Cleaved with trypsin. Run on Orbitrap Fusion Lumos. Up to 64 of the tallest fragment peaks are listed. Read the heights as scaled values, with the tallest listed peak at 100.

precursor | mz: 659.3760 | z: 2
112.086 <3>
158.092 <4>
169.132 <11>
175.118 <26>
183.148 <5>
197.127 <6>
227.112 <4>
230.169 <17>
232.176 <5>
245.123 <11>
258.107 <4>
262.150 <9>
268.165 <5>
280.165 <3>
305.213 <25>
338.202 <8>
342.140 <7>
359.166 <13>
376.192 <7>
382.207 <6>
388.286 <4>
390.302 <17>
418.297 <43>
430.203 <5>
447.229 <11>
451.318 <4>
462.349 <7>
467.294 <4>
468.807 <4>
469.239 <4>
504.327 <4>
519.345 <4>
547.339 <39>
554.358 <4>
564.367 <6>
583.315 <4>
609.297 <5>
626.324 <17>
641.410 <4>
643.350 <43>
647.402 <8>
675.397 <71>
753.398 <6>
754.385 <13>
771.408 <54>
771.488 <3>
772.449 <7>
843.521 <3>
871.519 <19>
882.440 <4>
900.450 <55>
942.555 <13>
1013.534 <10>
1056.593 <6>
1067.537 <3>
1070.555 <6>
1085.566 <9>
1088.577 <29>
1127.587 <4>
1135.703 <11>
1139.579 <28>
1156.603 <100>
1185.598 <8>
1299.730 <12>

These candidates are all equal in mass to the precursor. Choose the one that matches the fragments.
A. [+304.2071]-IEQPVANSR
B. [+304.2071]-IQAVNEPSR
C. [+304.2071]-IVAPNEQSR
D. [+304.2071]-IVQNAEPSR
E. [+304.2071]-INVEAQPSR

It's A: [+304.2071]-IEQPVANSR.

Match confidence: 99%
Ions assigned:
Imm-R-NH3: 112.09
y1-NH3: 158.09
internal-PV-CO: 169.13
y1: 175.12
internal-PV: 197.13
y2-NH3: 245.12
internal-EQ: 258.11
y2: 262.15
internal-PVA: 268.17
tag ion: 305.21
y3-NH3: 359.17
y3: 376.19
internal-PVAN: 382.21
a1: 390.30
b1: 418.30
y4-NH3: 430.20
y4: 447.23
internal-PVANS: 469.24
a2: 519.35
b2: 547.34
y6-NH3: 626.32
y6: 643.35
a3: 647.40
b3: 675.40
y7-H2O: 753.40
y7-NH3: 754.39
y7: 771.41
b4: 772.45
a5: 843.52
b5: 871.52
y8-H2O: 882.44
y8: 900.45
b6: 942.56
b7: 1056.59